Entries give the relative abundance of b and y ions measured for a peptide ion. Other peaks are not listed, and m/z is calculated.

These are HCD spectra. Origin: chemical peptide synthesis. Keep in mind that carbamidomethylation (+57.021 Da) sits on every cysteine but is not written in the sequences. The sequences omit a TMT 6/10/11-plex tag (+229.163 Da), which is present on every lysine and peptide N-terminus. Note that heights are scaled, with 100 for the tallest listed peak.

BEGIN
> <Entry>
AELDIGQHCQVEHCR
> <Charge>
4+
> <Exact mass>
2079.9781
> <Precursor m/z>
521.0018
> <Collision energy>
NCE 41
mass:658.361 intensity:100 assignment:b(4) | mass:430.250 intensity:68 assignment:b(2) | mass:472.209 intensity:32 assignment:y(3) | mass:988.409 intensity:26 assignment:y(7) | mass:543.334 intensity:25 assignment:b(3) |
mass:601.251 intensity:23 assignment:y(4) | mass:301.207 intensity:21 assignment:b(1) | mass:335.150 intensity:18 assignment:y(2) | mass:563.237 intensity:16 assignment:y(8)++ | mass:175.119 intensity:14 assignment:y(1) |
mass:700.320 intensity:13 assignment:y(5) | mass:236.608 intensity:7 assignment:y(3)++ | mass:956.525 intensity:7 assignment:b(7) | mass:655.777 intensity:5 assignment:y(10)++ | mass:1125.468 intensity:5 assignment:y(8) |
mass:494.708 intensity:4 assignment:y(7)++ | mass:771.445 intensity:4 assignment:b(5) | mass:547.296 intensity:3 assignment:b(8)++ | mass:627.311 intensity:3 assignment:b(9)++ | mass:375.827 intensity:2 assignment:y(8)+++ |
mass:691.340 intensity:2 assignment:b(10)++ | mass:712.320 intensity:2 assignment:y(11)++
END

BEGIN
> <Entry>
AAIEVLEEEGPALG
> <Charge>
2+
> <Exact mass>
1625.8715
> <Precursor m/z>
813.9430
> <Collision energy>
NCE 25
mass:826.524 intensity:100 assignment:b(6) | mass:1270.673 intensity:100 assignment:b(10) | mass:955.566 intensity:78 assignment:b(7) | mass:713.440 intensity:77 assignment:b(5) | mass:1213.651 intensity:71 assignment:b(9) |
mass:357.213 intensity:50 assignment:y(4) | mass:1084.609 intensity:47 assignment:b(8) | mass:614.371 intensity:20 assignment:b(4) | mass:485.328 intensity:14 assignment:b(3) | mass:189.123 intensity:11 assignment:y(2) |
mass:1438.763 intensity:10 assignment:b(12)
END

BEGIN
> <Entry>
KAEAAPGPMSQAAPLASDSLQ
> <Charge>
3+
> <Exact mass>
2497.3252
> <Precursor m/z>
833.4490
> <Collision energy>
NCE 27
mass:834.961 intensity:100 assignment:b(13)++ | mass:799.442 intensity:35 assignment:b(12)++ | mass:830.425 intensity:17 assignment:y(8) | mass:147.076 intensity:16 assignment:y(1) | mass:763.924 intensity:12 assignment:b(11)++ |
mass:940.029 intensity:11 assignment:b(15)++ | mass:929.582 intensity:9 assignment:b(5) | mass:656.378 intensity:8 assignment:b(9)++ | mass:260.160 intensity:6 assignment:y(2) | mass:465.295 intensity:6 assignment:b(5)++ |
mass:975.548 intensity:6 assignment:b(16)++ | mass:1120.093 intensity:6 assignment:b(19)++ | mass:699.894 intensity:4 assignment:b(10)++ | mass:1076.577 intensity:4 assignment:b(18)++ | mass:901.463 intensity:3 assignment:y(9) |
mass:1019.064 intensity:3 assignment:b(17)++ | mass:1176.635 intensity:3 assignment:b(20)++ | mass:347.193 intensity:2 assignment:y(3) | mass:542.332 intensity:2 assignment:b(7)++ | mass:549.251 intensity:2 assignment:y(5) |
mass:620.289 intensity:2 assignment:y(6) | mass:858.545 intensity:2 assignment:b(4) | mass:394.258 intensity:1 assignment:b(3)++
END

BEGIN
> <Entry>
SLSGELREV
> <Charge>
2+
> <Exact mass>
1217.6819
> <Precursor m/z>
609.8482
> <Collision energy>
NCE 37
mass:703.382 intensity:100 assignment:b(5) | mass:516.314 intensity:86 assignment:y(4) | mass:486.787 intensity:48 assignment:b(7)++ | mass:317.202 intensity:45 assignment:b(1) | mass:517.318 intensity:45 assignment:b(3) |
mass:430.286 intensity:26 assignment:b(2) | mass:574.340 intensity:24 assignment:b(4) | mass:551.309 intensity:16 assignment:b(8)++ | mass:816.466 intensity:16 assignment:b(6) | mass:789.410 intensity:13 assignment:y(7) |
mass:902.494 intensity:10 assignment:y(8) | mass:702.378 intensity:8 assignment:y(6) | mass:118.086 intensity:7 assignment:y(1) | mass:403.230 intensity:7 assignment:y(3) | mass:247.129 intensity:4 assignment:y(2) |
mass:645.357 intensity:3 assignment:y(5)
END

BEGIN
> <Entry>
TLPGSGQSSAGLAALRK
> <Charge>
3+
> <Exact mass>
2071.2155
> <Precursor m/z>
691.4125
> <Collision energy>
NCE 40
mass:814.968 intensity:100 assignment:y(15)++ | mass:331.218 intensity:64 assignment:b(1) | mass:444.302 intensity:52 assignment:b(2) | mass:376.276 intensity:23 assignment:y(1) | mass:685.408 intensity:18 assignment:b(5) |
mass:766.441 intensity:15 assignment:y(14)++ | mass:871.510 intensity:15 assignment:y(16)++ | mass:1202.742 intensity:15 assignment:y(10) | mass:1115.710 intensity:10 assignment:y(9) | mass:598.376 intensity:9 assignment:b(4) |
mass:787.535 intensity:9 assignment:y(5) | mass:870.488 intensity:8 assignment:b(7) | mass:1028.678 intensity:8 assignment:y(8) | mass:601.875 intensity:7 assignment:y(10)++ | mass:694.415 intensity:7 assignment:y(12)++ |
mass:737.931 intensity:7 assignment:y(13)++ | mass:742.430 intensity:7 assignment:b(6) | mass:1172.611 intensity:7 assignment:b(11) | mass:1628.928 intensity:6 assignment:y(15) | mass:1387.822 intensity:5 assignment:y(12) |
mass:558.359 intensity:4 assignment:y(9)++ | mass:716.498 intensity:4 assignment:y(4) | mass:1531.875 intensity:4 assignment:y(14) | mass:532.377 intensity:3 assignment:y(2) | mass:665.904 intensity:3 assignment:y(11)++ |
mass:900.619 intensity:3 assignment:y(6) | mass:1044.552 intensity:3 assignment:b(9) | mass:1330.800 intensity:3 assignment:y(11) | mass:358.753 intensity:2 assignment:y(4)++ | mass:394.271 intensity:2 assignment:y(5)++ |
mass:479.324 intensity:2 assignment:y(7)++ | mass:514.843 intensity:2 assignment:y(8)++ | mass:541.355 intensity:2 assignment:b(3) | mass:645.461 intensity:2 assignment:y(3) | mass:848.981 intensity:2 assignment:b(16)++ |
mass:1356.732 intensity:2 assignment:b(13) | mass:450.813 intensity:1 assignment:y(6)++ | mass:1285.695 intensity:1 assignment:b(12)
END

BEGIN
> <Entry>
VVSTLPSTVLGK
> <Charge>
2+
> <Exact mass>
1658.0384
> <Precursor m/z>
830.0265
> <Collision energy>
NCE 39
mass:930.582 intensity:100 assignment:y(7) | mass:329.239 intensity:89 assignment:b(1) | mass:616.387 intensity:76 assignment:b(4) | mass:433.297 intensity:62 assignment:y(2) | mass:729.471 intensity:59 assignment:b(5) |
mass:428.307 intensity:52 assignment:b(2) | mass:546.381 intensity:47 assignment:y(3) | mass:515.339 intensity:39 assignment:b(3) | mass:376.276 intensity:25 assignment:y(1) | mass:645.450 intensity:15 assignment:y(4) |
mass:1231.746 intensity:14 assignment:y(10) | mass:1043.666 intensity:12 assignment:y(8) | mass:746.497 intensity:11 assignment:y(5) | mass:1330.814 intensity:11 assignment:y(11) | mass:833.529 intensity:8 assignment:y(6) |
mass:1144.714 intensity:7 assignment:y(9) | mass:1014.603 intensity:6 assignment:b(8) | mass:913.556 intensity:5 assignment:b(7) | mass:1113.672 intensity:5 assignment:b(9) | mass:1226.756 intensity:3 assignment:b(10) |
mass:465.795 intensity:1 assignment:y(7)++ | mass:1283.777 intensity:1 assignment:b(11)
END

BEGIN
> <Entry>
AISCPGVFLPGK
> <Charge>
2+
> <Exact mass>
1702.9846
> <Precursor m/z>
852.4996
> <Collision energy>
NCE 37
mass:530.350 intensity:100 assignment:y(3) | mass:301.207 intensity:38 assignment:b(1) | mass:414.291 intensity:26 assignment:b(2) | mass:661.354 intensity:22 assignment:b(4) | mass:501.323 intensity:18 assignment:b(3) |
mass:376.276 intensity:14 assignment:y(1) | mass:643.434 intensity:13 assignment:y(4) | mass:914.497 intensity:12 assignment:b(7) | mass:1061.565 intensity:12 assignment:b(8) | mass:1043.645 intensity:11 assignment:y(8) |
mass:790.502 intensity:10 assignment:y(5) | mass:815.428 intensity:9 assignment:b(6) | mass:1174.649 intensity:8 assignment:b(9) | mass:433.297 intensity:4 assignment:y(2) | mass:1290.708 intensity:3 assignment:y(10) |
mass:889.571 intensity:2 assignment:y(6) | mass:946.592 intensity:2 assignment:y(7) | mass:1203.676 intensity:2 assignment:y(9)
END

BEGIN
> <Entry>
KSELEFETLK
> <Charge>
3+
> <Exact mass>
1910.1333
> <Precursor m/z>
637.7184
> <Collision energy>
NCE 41
mass:523.318 intensity:100 assignment:b(5)++ | mass:402.255 intensity:83 assignment:b(3)++ | mass:376.276 intensity:63 assignment:y(1) | mass:590.407 intensity:48 assignment:y(3) | mass:661.374 intensity:46 assignment:b(7)++ |
mass:489.360 intensity:32 assignment:y(2) | mass:596.853 intensity:29 assignment:b(6)++ | mass:719.450 intensity:25 assignment:y(4) | mass:458.797 intensity:24 assignment:b(4)++ | mass:866.518 intensity:20 assignment:y(5) |
mass:1045.629 intensity:19 assignment:b(5) | mass:711.898 intensity:17 assignment:b(8)++ | mass:803.503 intensity:13 assignment:b(3) | mass:995.561 intensity:9 assignment:y(6) | mass:337.734 intensity:8 assignment:b(2)++ |
mass:587.428 intensity:8 assignment:b(1) | mass:294.218 intensity:7 assignment:b(1)++ | mass:916.587 intensity:7 assignment:b(4) | mass:1108.645 intensity:6 assignment:y(7) | mass:1321.740 intensity:6 assignment:b(7) |
mass:1324.720 intensity:5 assignment:y(9) | mass:1192.698 intensity:4 assignment:b(6) | mass:674.460 intensity:3 assignment:b(2) | mass:768.440 intensity:3 assignment:b(9)++ | mass:1422.788 intensity:3 assignment:b(8) |
mass:1237.688 intensity:2 assignment:y(8)
END

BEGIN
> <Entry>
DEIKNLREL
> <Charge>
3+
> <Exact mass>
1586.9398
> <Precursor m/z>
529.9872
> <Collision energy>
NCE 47
mass:474.240 intensity:100 assignment:b(2) | mass:345.197 intensity:77 assignment:b(1) | mass:472.794 intensity:74 assignment:b(4)++ | mass:529.816 intensity:73 assignment:b(5)++ | mass:530.330 intensity:55 assignment:y(4) |
mass:587.324 intensity:29 assignment:b(3) | mass:417.246 intensity:21 assignment:y(3) | mass:586.358 intensity:20 assignment:b(6)++ | mass:132.102 intensity:19 assignment:y(1) | mass:501.319 intensity:16 assignment:y(6)++ |
mass:622.382 intensity:12 assignment:y(8)++ | mass:644.373 intensity:12 assignment:y(5) | mass:557.861 intensity:6 assignment:y(7)++ | mass:261.145 intensity:2 assignment:y(2) | mass:1001.630 intensity:1 assignment:y(6)
END